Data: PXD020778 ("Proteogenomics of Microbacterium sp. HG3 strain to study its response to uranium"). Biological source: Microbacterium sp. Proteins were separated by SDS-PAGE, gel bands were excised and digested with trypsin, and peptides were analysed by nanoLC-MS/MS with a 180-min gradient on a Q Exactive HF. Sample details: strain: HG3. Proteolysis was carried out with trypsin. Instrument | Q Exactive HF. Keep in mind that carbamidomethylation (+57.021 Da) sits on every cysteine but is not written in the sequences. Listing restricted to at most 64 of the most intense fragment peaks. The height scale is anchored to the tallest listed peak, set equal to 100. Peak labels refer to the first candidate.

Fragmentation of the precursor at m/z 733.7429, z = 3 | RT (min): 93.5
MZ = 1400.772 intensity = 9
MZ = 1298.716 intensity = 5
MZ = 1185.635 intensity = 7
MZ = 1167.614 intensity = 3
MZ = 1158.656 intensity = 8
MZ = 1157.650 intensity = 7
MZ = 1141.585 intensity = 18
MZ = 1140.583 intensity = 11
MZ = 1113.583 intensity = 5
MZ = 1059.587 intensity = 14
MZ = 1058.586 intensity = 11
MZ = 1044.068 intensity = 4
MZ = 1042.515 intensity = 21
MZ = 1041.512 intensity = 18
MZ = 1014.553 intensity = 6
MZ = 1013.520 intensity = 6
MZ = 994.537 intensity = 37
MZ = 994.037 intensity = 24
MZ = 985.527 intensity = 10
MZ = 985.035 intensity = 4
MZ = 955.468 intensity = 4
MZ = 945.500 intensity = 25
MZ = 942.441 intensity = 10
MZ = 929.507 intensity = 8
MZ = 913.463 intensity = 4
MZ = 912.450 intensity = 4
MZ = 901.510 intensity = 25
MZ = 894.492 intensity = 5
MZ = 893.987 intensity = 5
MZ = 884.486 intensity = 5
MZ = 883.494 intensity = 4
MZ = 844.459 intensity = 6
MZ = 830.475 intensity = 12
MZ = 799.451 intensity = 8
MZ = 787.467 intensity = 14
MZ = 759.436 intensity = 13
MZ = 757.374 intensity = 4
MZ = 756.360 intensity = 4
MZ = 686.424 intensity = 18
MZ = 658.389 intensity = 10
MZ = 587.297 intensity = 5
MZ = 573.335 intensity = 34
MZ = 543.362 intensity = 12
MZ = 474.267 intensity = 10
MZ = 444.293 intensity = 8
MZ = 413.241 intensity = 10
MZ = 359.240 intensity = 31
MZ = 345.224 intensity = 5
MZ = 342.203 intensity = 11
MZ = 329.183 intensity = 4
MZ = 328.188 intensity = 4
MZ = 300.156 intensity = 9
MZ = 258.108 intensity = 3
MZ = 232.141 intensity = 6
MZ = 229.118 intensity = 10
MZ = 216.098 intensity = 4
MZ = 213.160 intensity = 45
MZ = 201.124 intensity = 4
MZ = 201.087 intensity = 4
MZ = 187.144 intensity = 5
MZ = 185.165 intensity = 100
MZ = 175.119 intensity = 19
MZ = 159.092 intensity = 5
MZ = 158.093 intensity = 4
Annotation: 158.09 = y1-NH3 | 175.12 = y1 | 185.17 = a2 | 201.09 = internal EA | 201.12 = internal VE-CO | 213.16 = b2 | 216.10 = internal NT | 229.12 = internal VE | 300.16 = internal VEA | 328.19 = internal IVD | 329.18 = internal TLN | 342.20 = b3 | 359.24 = y3 | 413.24 = b4 | 474.27 = y4 | 573.34 = y5 | 686.42 = y6 | 787.47 = y7 | 799.45 = b7 | 844.46 = y15^2 | 883.49 = y8-H2O | 884.49 = y8-NH3 | 893.99 = y16^2 | 894.49 = y16^2 13C | 901.51 = y8 | 929.51 = y17^2 | 985.04 = y18-H2O^2 | 985.53 = y18-NH3^2 | 994.04 = y18^2 | 994.54 = y18^2 13C | 1167.61 = b11-H2O | 1185.64 = b11 | 1298.72 = b12 | 1400.77 = y13
Matches:
1) LVEAVMRPSTTLNTIVDALR: 99%
Theoretical neutral mass: 2198.2093 Da | Precursor error: -1.1 ppm | Bonds covered: 13 of 19 | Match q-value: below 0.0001
Probably co-isolated: AGEVQRDWVVIDATDVVLGR, 3+, precursor 733.39. Ions: 232.14 = y2 | 258.11 = b3 | 345.22 = y3 | 444.29 = y4 | 543.36 = y5 | 658.39 = y6 | 756.36 = b7 | 759.44 = y7 | 830.48 = y8 | 942.44 = b8 | 945.50 = y9 | 1041.51 = b9 | 1058.59 = y10 | 1140.58 = b10 | 1157.65 = y11